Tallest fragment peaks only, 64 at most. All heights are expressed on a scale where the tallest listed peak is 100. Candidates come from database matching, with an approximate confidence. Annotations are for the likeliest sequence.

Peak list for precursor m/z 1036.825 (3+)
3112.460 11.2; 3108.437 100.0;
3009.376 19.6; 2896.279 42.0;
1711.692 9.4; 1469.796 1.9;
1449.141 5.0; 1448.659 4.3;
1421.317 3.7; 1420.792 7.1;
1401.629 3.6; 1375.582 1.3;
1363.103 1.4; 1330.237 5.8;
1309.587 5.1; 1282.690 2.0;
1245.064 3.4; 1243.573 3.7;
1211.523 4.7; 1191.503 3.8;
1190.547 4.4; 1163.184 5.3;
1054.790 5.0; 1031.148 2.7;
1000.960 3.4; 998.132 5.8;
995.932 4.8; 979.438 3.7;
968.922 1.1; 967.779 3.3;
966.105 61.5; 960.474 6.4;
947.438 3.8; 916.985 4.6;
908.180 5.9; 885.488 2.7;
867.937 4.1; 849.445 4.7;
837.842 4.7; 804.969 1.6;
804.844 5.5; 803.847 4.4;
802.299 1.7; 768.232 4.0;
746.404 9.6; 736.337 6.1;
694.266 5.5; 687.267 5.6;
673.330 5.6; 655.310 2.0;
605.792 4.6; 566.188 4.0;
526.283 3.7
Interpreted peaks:
673.330  int PGQQYV
736.337  y6
885.488  b8
966.105  y26+++
1031.148  prec-NH3+++
1191.503  y11
1243.573  y22++
1363.103  y24-NH3++
1375.582  y13
1448.659  y26++
1711.692  y16
2896.279  y26
3009.376  y27
3108.437  prec
Top hit: VLPGQQYVYVLHANEPSPGEGDSNC[+57.0215]VTR with a sodium ion in place of a proton (+21.982 Da); the site is not settled
P(correct): 40%
Neutral mass: 3107.453 Da

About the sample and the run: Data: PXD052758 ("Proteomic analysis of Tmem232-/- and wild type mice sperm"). Sampled organism(s): Mus musculus. Proteolysis: trypsin. MS instrument: timsTOF Pro. Fragments with a clear isotope pattern were recalculated as singly charged ions.